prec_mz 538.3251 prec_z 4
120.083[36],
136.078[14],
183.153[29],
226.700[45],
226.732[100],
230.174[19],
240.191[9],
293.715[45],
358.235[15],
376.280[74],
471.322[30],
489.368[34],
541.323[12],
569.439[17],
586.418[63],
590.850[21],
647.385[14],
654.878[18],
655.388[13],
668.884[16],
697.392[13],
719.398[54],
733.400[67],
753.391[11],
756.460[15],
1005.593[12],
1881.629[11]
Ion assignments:
mz,ion
376.280,y1+ +K(tmt)
489.368,y2+ +I
586.418,y3+ +P
293.715,y3++
541.323,y8++
590.850,y9++ +V
647.385,y10++ +I
358.235,b2+ +(tmt)-GA
471.322,b3+ +I
756.460,b6+ +IGD
230.174,whole tag
Ranked matches:
1. (tmt)-GAIIGDTIVSGTEVPIK(tmt), carrying a sodium ion in place of a proton (+21.982 Da) at an undetermined site | 90%
Measured neutral mass: 2149.271 Da

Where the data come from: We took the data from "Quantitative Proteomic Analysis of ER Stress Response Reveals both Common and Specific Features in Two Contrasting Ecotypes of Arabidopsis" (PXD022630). Sample: Arabidopsis thaliana. Conditions of this sample: material: whole seedlings. The digest was prepared with trypsin. Peptides were fragmented with HCD and the spectra were recorded on Q Exactive.